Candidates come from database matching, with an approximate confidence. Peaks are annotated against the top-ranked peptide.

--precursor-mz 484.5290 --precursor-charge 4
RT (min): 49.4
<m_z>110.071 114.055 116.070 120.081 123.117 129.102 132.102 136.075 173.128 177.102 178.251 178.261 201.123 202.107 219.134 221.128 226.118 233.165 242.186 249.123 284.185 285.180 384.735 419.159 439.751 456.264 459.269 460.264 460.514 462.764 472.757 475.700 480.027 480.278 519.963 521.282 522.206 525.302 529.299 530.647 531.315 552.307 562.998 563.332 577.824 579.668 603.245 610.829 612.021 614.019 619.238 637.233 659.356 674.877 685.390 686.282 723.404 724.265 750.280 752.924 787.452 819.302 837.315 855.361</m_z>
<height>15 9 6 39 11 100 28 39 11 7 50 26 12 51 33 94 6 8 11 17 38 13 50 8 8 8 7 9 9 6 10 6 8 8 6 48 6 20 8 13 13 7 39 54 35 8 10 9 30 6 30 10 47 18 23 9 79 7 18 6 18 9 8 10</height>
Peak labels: y1 (116.070) | y7^2 (439.751) | y8^2 (521.282) | y9^2 (577.824) | y10^2 (659.356) | y11^2 (723.404) | y12^2 (787.452) | y12^3 (525.302) | y13^3 (562.998) | y14^3 (612.021) | y14^4 (459.269) | b2 (249.123) | a2 (221.128) | prec-H2O^4 (480.027) | int. LK (242.186) | immonium H (110.071) | immonium F (120.081) | immonium Y (136.075) | prec-H2O^4 13C (480.278) | y13^3 13C (563.332)
Putative peptide: TFLKKYLYEIARRHP
Probability: 99%
Modifications: none | Elemental formula: C92H143N25O21 | Monoisotopic mass: 1934.0890 Da | Cleavages seen: 9 of 14 | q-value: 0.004 | From protein: Albumin (ALB, P02768) | Residues: 157-171

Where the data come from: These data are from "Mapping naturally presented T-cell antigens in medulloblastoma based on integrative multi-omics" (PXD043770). The analysed material came from Homo sapiens. The sample: material: brain tumor tissue; clinical group: medulloblastoma; extract: HLA class II immunoprecipitation (Tü39 and L243). The analysis was done without digesting the sample with a protease. Fragment spectra were generated by HCD and measured on Orbitrap Fusion Lumos.